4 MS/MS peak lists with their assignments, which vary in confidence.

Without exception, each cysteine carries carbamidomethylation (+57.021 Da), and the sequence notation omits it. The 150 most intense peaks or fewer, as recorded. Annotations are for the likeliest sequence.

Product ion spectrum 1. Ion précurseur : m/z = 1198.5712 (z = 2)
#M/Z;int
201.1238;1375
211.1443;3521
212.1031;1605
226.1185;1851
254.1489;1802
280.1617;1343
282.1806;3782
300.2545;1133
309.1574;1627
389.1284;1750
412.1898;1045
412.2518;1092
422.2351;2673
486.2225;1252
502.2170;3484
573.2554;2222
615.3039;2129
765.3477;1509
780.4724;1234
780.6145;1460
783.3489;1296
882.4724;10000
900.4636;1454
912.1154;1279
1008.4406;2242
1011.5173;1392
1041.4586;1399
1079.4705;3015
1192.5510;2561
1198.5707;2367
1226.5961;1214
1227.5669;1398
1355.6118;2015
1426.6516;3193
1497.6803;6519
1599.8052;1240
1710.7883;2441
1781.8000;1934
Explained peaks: 765.3477 [y_6], 1008.4406 [y_8], 1079.4705 [y_9], 1192.5510 [y_10], 1355.6118 [y_11], 1426.6516 [y_12], 1497.6803 [y_13], 1710.7883 [y_15], 1781.8000 [y_16], 201.1238 [b_2], 502.2170 [b_5], 615.3039 [b_6], 783.3489 [b_8-NH3], 1198.5707 [p²⁺], 389.1284 [internal SDAD]
What it could be:
1. LSDADIANVAAYIADQAENNKW[Trp->Kynurenin], 0.85
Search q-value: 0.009
Protein match: Cytochrome c6 (petJ, O30881)
Residues: 96-117

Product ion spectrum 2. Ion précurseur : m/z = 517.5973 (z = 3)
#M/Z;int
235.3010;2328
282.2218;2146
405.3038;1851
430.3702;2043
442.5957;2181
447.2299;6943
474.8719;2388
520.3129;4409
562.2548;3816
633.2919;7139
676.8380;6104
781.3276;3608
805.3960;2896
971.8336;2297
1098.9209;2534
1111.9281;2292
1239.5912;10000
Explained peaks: 447.2299 [y_4], 562.2548 [y_5], 633.2919 [y_6], 1239.5912 [y_12], 676.8380 [y_13²⁺], 805.3960 [b_8]
What it could be:
1. TPLTEAVALADSQGR and a sodium ion in place of a proton (+21.982 Da), position not fixed by the fragments, 0.40

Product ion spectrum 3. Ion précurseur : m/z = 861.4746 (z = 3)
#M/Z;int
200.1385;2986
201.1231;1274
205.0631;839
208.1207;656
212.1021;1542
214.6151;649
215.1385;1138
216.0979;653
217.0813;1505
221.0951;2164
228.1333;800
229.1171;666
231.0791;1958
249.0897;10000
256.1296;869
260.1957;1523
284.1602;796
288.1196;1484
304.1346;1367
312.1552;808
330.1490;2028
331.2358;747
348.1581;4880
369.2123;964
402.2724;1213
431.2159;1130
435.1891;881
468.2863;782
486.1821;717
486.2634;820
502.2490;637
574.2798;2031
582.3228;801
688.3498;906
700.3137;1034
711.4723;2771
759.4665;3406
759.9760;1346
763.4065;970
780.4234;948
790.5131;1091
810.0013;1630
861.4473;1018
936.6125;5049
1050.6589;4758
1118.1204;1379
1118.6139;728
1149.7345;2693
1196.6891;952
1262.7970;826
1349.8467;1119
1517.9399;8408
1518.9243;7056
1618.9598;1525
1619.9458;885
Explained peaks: 260.1957 [y_2], 331.2358 [y_3], 402.2724 [y_4], 711.4723 [y_7], 936.6125 [y_9], 1050.6589 [y_10], 1149.7345 [y_11], 1262.7970 [y_12], 1349.8467 [y_13], 1517.9399 [y_15], 759.4665 [y_15²⁺], 1618.9598 [y_16], 810.0013 [y_16²⁺], 256.1296 [internal PAS], 369.2123 [internal PASL], 582.3228 [internal PASLVN]
What it could be:
1. MTVSDIDSLTPASLVNPKPLVAAIK selected as M+2, 0.90
Protein match: DNA-directed RNA polymerase subunit beta (rpoB, A0ABT6F1R9)
Residues: 338-362

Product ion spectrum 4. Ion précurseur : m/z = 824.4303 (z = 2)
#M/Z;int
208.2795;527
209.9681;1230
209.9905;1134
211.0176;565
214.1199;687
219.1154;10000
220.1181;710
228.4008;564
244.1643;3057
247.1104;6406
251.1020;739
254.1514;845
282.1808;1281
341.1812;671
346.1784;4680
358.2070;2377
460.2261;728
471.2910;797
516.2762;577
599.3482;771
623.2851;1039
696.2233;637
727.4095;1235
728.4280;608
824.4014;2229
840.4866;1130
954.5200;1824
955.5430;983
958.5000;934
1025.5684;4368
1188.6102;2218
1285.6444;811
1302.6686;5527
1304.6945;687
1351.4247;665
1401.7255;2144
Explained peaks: nothing assigned
What it could be: no reliable match

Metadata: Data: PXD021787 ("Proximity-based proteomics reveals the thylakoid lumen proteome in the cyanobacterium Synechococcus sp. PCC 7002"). Species listed for the study: Synechococcus sp. and Picosynechococcus sp. PCC 7002. APEX2 proximity labelling was used to map the thylakoid lumen proteome of the cyanobacterium Synechococcus sp. PCC 7002. Biotinylated proteins from cells expressing lumen-targeted PsbU-APEX2 were compared with those from cells expressing cytoplasmic GFP-APEX2 (two independent samples each) by label-free proteomics. Proteolysis: trypsin. The measurements were made on Q Exactive HF-X. The software merged each recognised isotope cluster into one peak at charge 1.